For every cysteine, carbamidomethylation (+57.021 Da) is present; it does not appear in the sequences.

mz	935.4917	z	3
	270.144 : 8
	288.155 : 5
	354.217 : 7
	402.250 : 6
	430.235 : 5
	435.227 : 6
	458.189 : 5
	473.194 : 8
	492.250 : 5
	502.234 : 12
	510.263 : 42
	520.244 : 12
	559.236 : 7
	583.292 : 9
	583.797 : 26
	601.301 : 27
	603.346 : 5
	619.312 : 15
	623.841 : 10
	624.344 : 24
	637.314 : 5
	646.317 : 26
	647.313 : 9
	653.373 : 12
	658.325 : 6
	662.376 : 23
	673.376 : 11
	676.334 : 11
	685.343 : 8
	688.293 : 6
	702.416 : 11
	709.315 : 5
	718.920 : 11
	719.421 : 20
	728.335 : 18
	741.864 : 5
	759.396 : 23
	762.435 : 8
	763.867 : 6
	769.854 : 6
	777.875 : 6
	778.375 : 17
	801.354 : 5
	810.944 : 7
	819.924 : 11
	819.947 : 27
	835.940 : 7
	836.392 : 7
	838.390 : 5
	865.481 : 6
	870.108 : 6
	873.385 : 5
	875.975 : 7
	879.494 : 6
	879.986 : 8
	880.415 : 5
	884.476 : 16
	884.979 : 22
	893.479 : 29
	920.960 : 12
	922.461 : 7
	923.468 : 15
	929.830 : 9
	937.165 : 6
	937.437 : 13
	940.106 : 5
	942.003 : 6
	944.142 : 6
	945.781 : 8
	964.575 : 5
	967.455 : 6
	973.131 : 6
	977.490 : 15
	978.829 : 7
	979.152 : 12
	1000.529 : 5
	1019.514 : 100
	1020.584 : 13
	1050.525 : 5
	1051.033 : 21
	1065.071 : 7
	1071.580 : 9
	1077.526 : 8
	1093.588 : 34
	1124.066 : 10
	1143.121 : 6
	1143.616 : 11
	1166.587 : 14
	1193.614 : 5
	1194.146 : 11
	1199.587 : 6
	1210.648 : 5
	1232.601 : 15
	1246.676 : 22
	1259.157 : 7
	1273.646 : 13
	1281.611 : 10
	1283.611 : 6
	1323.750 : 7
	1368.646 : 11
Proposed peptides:
#1 STVMTVGPR[Methyl]GPILLSDFPYIEDVQR (prob. 0.85)
Mods: methylation on R9 | Chemical formula: C126H202N32O38S | Precursor mass error: -1.6 ppm | Explained intensity: 53% | Backbone bonds with an ion: 15 of 24 | Measured neutral mass: 2803.453 Da
Peaks accounted for:
b3-H2O: 270.144
b3: 288.155
y3: 402.250
b10-NH3^2: 492.250
b5-H2O: 502.234
y8^2: 510.263
b5: 520.244
y9^2: 583.797
b6-H2O: 601.301
b6: 619.312
y5: 646.317
b13-H2O^2: 653.373
b7-H2O: 658.325
b13^2: 662.376
b7: 676.334
b14^2: 718.920
y6: 759.396
b15^2: 762.435
b16-H2O^2: 810.944
b16^2: 819.947
b17-H2O^2: 884.476
b17-NH3^2: 884.979
b17^2: 893.479
y7: 922.461
p-NH3^3: 929.830
b18^2: 942.003
b10: 1000.529
y8: 1019.514
y18^2: 1065.071
b20-NH3^2: 1071.580
y19^2: 1093.588
y20^2: 1143.121
y20^2 iso1: 1143.616
y9: 1166.587
b12: 1210.648
y22^2: 1259.157
y10: 1281.611
b13: 1323.750
y11: 1368.646

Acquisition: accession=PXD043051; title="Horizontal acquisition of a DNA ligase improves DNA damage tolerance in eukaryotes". The origin of the sample is Adineta vaga. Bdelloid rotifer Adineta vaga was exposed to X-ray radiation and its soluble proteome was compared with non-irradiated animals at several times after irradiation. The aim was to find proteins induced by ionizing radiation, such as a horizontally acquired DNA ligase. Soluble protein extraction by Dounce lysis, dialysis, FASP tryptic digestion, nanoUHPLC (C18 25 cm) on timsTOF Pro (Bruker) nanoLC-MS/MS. Proteolysis was carried out with trypsin. The peptides were measured on timsTOF Pro.